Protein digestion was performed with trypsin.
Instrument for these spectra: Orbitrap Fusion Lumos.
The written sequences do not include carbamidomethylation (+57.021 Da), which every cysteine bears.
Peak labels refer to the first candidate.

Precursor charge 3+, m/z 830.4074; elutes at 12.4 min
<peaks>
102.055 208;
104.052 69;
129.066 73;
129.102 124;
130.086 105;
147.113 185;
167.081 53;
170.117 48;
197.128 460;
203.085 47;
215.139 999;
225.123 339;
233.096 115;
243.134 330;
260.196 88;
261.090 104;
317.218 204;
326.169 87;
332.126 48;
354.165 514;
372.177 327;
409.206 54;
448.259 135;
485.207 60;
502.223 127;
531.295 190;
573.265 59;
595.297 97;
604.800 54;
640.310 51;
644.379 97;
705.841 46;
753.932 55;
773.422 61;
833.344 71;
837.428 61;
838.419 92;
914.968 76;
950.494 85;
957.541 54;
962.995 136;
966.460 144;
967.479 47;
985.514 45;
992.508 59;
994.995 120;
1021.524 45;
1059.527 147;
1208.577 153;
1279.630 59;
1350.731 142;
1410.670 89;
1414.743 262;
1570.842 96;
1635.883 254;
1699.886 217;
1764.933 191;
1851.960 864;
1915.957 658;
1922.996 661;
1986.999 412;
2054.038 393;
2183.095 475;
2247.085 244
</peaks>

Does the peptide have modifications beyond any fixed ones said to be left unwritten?
Yes. Modification(s): oxidation on M18.

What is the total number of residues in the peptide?
22 residues.

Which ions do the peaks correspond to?
  102.055 a1
  104.052 imm M
  129.102 y1-H2O
  130.086 y1-NH3
  147.113 y1
  203.085 internal MA
  215.139 a2
  225.123 b2-H2O
  233.096 internal EM-CO
  243.134 b2
  260.196 y2
  261.090 internal EM
  317.218 y3
  332.126 internal EMA
  354.165 b3-H2O
  372.177 b3
  448.259 y4
  485.207 b4-H2O
  502.223 internal SEER
  531.295 y5-CH4SO
  595.297 y5
  644.379 y6-CH4SO
  773.422 y7-CH4SO
  837.428 y7
  914.968 y16^2
  957.541 y9-CH4SO
  1059.527 y19^2
  1414.743 y13
  1570.842 y14
  1635.883 y15-CH4SO
  1699.886 y15
  1764.933 y16-CH4SO
  1851.960 y17-CH4SO
  1915.957 y17
  1922.996 y18-CH4SO
  1986.999 y18
  2054.038 y19-CH4SO
  2183.095 y20-CH4SO
  2247.085 y20

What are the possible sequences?
EIEMASEERPPAQALEIM(ox)MGLK [0.98]

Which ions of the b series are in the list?
b2 and b3.

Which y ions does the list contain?
y1, y2, y3, y4, y5, y7, y13, y14, y15, y16, y17, y18, y19 and y20.